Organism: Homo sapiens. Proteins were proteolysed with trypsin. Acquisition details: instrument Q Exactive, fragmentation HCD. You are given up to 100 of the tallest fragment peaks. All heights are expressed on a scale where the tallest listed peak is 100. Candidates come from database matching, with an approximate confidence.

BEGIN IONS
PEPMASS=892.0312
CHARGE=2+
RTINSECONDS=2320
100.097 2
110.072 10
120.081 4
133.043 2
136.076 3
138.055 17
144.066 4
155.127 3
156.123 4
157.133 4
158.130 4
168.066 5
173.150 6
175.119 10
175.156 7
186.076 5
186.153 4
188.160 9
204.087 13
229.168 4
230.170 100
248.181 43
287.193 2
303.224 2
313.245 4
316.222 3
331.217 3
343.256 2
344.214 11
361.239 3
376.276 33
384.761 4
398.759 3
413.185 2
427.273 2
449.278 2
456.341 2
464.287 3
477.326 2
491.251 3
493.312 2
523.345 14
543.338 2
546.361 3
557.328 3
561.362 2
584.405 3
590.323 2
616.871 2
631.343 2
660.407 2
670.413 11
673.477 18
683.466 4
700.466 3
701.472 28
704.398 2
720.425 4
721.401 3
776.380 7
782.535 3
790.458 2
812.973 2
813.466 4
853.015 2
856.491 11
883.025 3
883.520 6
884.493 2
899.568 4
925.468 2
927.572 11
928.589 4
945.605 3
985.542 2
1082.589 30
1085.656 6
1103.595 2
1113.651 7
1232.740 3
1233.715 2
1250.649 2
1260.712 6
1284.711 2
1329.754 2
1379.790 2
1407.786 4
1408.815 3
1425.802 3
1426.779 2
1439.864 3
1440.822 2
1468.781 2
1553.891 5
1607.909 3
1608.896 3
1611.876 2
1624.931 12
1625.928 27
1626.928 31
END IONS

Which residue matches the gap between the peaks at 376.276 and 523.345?
Delta = 147.069; match: phenylalanine (F) (residue mass 147.068).

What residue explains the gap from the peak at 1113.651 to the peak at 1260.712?
The gap is 147.061, which matches phenylalanine (F), residue mass 147.068.

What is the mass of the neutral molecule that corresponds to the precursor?
Neutral mass = 2 × (m/z − 1.00728) = 1782.048 Da.

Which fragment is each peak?
F immonium	120.081
intact tag	230.170
a1	316.222
b1	344.214
y1	376.276
int PEW	413.185
b4++	464.287
y2	523.345
b5++	557.328
y3	670.413
a2	673.477
b2-H2O	683.466
b2	701.472
b7++	704.398
y7++	720.425
y4	856.491
precursor-H2O++	883.025
precursor-NH3++	883.520
a4	899.568
b4	927.572
y5	985.542
y6	1082.589
a5	1085.656
b5	1113.651
b6	1260.712
a7	1379.790
b7	1407.786
y7	1439.864

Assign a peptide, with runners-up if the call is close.
(tmt)-NK(tmt)PEWFFK(tmt) (confidence 99%)

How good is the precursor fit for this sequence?
With a calculated m/z of 892.0291, the error comes to +2.3 ppm.